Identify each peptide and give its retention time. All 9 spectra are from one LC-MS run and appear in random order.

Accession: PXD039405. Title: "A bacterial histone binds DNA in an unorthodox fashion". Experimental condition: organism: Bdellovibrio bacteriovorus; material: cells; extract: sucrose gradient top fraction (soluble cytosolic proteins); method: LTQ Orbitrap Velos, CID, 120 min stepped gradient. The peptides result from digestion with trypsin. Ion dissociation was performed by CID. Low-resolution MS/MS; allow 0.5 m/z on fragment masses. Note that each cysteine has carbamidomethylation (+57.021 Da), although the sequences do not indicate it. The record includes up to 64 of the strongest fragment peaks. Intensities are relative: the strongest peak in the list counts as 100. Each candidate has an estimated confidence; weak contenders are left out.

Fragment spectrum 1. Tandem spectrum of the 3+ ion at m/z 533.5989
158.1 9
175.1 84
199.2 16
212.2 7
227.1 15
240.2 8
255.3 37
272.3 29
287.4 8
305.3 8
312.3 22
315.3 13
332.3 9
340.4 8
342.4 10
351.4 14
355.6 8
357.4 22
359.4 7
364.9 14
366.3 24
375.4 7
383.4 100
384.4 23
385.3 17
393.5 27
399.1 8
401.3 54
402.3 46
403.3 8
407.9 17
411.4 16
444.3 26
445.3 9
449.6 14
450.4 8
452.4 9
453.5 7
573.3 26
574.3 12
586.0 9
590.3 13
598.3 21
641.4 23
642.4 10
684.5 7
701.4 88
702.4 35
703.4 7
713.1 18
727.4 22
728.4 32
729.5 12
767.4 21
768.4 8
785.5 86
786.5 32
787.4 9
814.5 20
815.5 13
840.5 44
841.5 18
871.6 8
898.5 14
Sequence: RSAEEQLGSETVHR [high, 99%]
Fragment assignments: 158.1 y1-NH3 or b3(2+) | 175.1 y1 | 312.3 y2 | 315.3 b3 | 351.4 b6(2+) | 364.9 y6(2+) | 393.5 y7(2+) | 407.9 b7(2+) | 411.4 y3 | 444.3 b4 | 445.3 b4 iso1 | 573.3 b5 | 574.3 b5 iso1 | 586.0 b11-H2O(2+) | 641.4 y5 | 642.4 y5 iso1 | 684.5 b6-NH3 | 701.4 b6 | 702.4 b6 iso1 | 713.1 b13(2+) or y13-H2O(2+) | 728.4 y6 | 729.5 y6 iso1 | 785.5 y7 | 786.5 y7 iso1 | 814.5 b7 | 815.5 b7 iso1 | 871.6 b8 | 898.5 y8
Eluted at 39.6 min

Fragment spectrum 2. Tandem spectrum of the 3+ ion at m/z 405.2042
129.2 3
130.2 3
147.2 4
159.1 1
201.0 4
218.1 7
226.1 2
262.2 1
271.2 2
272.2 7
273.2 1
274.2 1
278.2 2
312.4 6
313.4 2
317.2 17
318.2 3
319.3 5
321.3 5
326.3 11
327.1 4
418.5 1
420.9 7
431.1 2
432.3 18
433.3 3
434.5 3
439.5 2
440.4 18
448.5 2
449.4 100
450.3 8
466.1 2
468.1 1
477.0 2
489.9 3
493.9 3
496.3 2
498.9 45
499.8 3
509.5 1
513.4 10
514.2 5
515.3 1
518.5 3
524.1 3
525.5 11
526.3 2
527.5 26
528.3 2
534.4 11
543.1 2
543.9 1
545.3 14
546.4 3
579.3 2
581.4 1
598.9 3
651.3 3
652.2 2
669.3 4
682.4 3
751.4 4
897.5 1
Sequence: CGVGGTHILGDK [high, 99%]
Fragment assignments: 129.2 y1-H2O | 147.2 y1 | 218.1 b2 | 317.2 b3 | 319.3 y3 | 326.3 b7-H2O(2+) | 420.9 y8(2+) | 432.3 y4 | 433.3 y4 iso1 | 440.4 y9-H2O(2+) | 448.5 b9(2+) | 449.4 y9(2+) | 498.9 y10(2+) | 525.5 b11-H2O(2+) | 527.5 y11(2+) | 534.4 b11(2+) | 545.3 y5 | 546.4 y5 iso1 | 651.3 b7-H2O | 669.3 b7 | 682.4 y6 | 897.5 y9
Eluted at 48.6 min

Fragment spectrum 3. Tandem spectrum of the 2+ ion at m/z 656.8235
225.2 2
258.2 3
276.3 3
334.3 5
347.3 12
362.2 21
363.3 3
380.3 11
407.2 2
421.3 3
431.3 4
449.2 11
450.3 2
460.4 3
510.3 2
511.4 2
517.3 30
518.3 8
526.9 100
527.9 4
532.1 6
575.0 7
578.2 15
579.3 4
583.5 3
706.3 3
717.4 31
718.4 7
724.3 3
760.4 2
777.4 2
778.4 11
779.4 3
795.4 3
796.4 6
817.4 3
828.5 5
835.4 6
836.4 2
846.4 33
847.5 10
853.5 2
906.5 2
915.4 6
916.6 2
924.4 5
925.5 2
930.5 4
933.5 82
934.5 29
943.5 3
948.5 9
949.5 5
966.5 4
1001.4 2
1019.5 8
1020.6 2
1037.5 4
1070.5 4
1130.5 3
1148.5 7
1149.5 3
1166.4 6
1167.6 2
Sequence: ELHSEAEGLAEK [high, 99%]
Fragment assignments: 225.2 b2-H2O | 258.2 y2-H2O | 347.3 y3 | 362.2 b3-H2O | 363.3 b3-H2O iso1 | 380.3 b3 | 449.2 b4-H2O | 450.3 b4-H2O iso1 | 460.4 y4 | 517.3 y5 | 518.3 y5 iso1 | 526.9 y10-H2O(2+) | 578.2 b5-H2O | 717.4 y7 | 718.4 y7 iso1 | 778.4 b7-H2O | 779.4 b7-H2O iso1 | 796.4 b7 | 828.5 y8-H2O | 835.4 b8-H2O | 836.4 b8-H2O iso1 | 846.4 y8 | 847.5 y8 iso1 | 853.5 b8 | 915.4 y9-H2O | 916.6 y9-H2O iso1 | 933.5 y9 | 934.5 y9 iso1 | 948.5 b9-H2O | 949.5 b9-H2O iso1 | 966.5 b9 | 1019.5 b10-H2O | 1020.6 b10-H2O iso1 | 1037.5 b10 | 1070.5 y10 | 1148.5 b11-H2O | 1149.5 b11-H2O iso1
Eluted at 45.1 min

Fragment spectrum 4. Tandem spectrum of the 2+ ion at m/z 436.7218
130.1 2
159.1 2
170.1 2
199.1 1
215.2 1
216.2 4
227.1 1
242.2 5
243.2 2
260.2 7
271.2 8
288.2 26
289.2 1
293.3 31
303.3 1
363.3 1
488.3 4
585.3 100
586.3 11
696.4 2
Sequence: WTPANQR [high, 98%]
Fragment assignments: 260.2 a2 | 271.2 b2-NH3 | 288.2 b2 | 293.3 y5(2+) | 488.3 y4 | 585.3 y5 | 586.3 y5 iso1
Eluted at 35.4 min

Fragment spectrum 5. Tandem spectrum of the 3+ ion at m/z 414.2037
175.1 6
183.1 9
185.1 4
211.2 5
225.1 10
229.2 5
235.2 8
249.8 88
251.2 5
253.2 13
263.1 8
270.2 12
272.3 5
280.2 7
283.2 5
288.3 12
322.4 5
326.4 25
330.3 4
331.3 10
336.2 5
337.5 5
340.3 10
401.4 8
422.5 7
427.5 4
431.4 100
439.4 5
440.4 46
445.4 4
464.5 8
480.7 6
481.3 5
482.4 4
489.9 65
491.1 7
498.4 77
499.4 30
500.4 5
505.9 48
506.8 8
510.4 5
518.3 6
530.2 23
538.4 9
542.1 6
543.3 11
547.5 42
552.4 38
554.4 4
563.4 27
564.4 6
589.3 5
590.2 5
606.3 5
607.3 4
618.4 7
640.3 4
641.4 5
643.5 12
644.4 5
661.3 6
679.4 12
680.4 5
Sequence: M[Oxidation]DVEDHPLIR [high, 99%]
Fragment assignments: 175.1 y1 | 235.2 a2 | 249.8 y4(2+) | 263.1 b2 | 270.2 y2-H2O | 288.3 y2 | 401.4 y3 | 440.4 y7(2+) | 489.9 y8(2+) | 498.4 y4 | 499.4 y4 iso1 | 538.4 y9-H2O(2+) | 547.5 y9(2+) | 606.3 b5
Eluted at 52.1 min

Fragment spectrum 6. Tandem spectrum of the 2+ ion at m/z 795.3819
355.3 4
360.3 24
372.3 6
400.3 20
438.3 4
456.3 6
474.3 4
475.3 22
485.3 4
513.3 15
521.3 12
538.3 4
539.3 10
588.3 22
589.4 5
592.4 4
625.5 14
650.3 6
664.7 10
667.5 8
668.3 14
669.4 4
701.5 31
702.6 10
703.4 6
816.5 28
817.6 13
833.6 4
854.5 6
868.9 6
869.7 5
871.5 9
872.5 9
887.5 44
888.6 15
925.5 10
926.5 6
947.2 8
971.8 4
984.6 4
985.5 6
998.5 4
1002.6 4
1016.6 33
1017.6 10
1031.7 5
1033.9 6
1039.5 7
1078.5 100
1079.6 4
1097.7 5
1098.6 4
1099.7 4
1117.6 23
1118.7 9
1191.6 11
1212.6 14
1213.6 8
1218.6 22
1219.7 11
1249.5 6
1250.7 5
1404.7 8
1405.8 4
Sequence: QGWTTEADLLDGQR [high, 99%]
Fragment assignments: 355.3 b3-NH3 | 360.3 y3 | 372.3 b3 | 456.3 b4-NH3 | 475.3 y4 | 588.3 y5 | 589.4 y5 iso1 | 701.5 y6 | 702.6 y6 iso1 | 816.5 y7 | 817.6 y7 iso1 | 871.5 b8-H2O | 872.5 b8-NH3 | 887.5 y8 | 888.6 y8 iso1 | 984.6 b9-H2O | 985.5 b9-NH3 | 998.5 y9-H2O | 1002.6 b9 | 1016.6 y9 | 1017.6 y9 iso1 | 1097.7 b10-H2O | 1099.7 y10-H2O | 1117.6 y10 | 1118.7 y10 iso1 | 1212.6 b11-H2O | 1218.6 y11 | 1219.7 y11 iso1 | 1404.7 y12 | 1405.8 y12 iso1
Eluted at 112.2 min

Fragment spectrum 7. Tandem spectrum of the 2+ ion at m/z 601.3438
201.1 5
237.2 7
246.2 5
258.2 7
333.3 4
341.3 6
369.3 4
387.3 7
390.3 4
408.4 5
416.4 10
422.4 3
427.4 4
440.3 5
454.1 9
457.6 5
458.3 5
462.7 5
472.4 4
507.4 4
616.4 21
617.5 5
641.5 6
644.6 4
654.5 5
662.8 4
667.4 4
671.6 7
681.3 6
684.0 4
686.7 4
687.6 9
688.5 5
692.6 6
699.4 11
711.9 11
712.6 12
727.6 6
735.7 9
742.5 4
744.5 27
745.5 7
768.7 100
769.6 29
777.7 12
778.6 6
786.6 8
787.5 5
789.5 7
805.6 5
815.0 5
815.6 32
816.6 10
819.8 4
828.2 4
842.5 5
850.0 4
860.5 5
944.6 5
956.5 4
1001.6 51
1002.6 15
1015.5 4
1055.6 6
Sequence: SLGEAQISGIVK [high, 99%]
Fragment assignments: 201.1 b2 | 246.2 y2 | 258.2 b3 | 341.3 y3-H2O | 369.3 b4-H2O | 387.3 b4 | 416.4 y4 | 440.3 b5-H2O | 458.3 b5 | 616.4 y6 | 617.5 y6 iso1 | 681.3 b7-H2O | 699.4 b7 | 727.6 y7-NH3 | 744.5 y7 | 745.5 y7 iso1 | 786.6 b8 | 815.6 y8 | 816.6 y8 iso1 | 944.6 y9 | 956.5 b10 | 1001.6 y10 | 1002.6 y10 iso1 | 1055.6 b11
Eluted at 91.5 min

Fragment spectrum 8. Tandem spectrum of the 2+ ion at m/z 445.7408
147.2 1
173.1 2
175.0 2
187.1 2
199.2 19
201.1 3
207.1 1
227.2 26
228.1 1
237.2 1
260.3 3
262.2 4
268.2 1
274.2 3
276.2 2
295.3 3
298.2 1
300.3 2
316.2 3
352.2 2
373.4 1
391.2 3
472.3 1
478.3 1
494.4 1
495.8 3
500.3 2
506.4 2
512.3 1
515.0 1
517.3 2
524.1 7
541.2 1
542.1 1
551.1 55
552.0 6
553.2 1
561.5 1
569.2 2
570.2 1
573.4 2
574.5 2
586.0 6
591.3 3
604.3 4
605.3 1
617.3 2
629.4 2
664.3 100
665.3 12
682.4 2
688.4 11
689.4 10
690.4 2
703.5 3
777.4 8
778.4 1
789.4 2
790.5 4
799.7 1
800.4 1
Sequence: ILICESR [high, 99%]
Fragment assignments: 199.2 a2 | 227.2 b2 | 262.2 y2 | 391.2 y3 | 500.3 b4 | 551.1 y4 | 552.0 y4 iso1 | 664.3 y5 | 665.3 y5 iso1 | 688.4 a6 | 777.4 y6 | 778.4 y6 iso1
Eluted at 54.7 min

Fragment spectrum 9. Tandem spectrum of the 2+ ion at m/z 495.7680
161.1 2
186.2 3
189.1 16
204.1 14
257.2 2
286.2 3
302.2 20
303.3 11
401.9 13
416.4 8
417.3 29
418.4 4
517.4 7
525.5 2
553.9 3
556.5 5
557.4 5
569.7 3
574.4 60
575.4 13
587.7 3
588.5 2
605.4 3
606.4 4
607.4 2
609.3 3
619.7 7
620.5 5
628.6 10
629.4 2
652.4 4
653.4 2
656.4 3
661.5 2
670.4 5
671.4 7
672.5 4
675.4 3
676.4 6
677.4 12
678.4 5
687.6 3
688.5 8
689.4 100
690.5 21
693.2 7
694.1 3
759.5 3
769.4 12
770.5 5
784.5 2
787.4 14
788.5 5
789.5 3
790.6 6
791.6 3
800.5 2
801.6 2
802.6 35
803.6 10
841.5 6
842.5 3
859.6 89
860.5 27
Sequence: MGLDGTLVGK [high, 99%]
Fragment assignments: 161.1 a2 | 186.2 y2-H2O | 189.1 b2 | 204.1 y2 | 302.2 b3 | 303.3 y3 | 401.9 y8(2+) | 416.4 y4 | 417.3 b4 | 418.4 b4 iso1 | 517.4 y5 | 556.5 y6-H2O | 574.4 y6 | 670.4 b7-H2O | 671.4 y7-H2O | 688.5 b7 | 689.4 y7 | 690.5 y7 iso1 | 769.4 b8-H2O | 770.5 b8-H2O iso1 | 784.5 y8-H2O | 787.4 b8 | 788.5 b8 iso1 | 802.6 y8 | 803.6 y8 iso1 | 841.5 y9-H2O | 859.6 y9 | 860.5 y9 iso1
Eluted at 88.1 min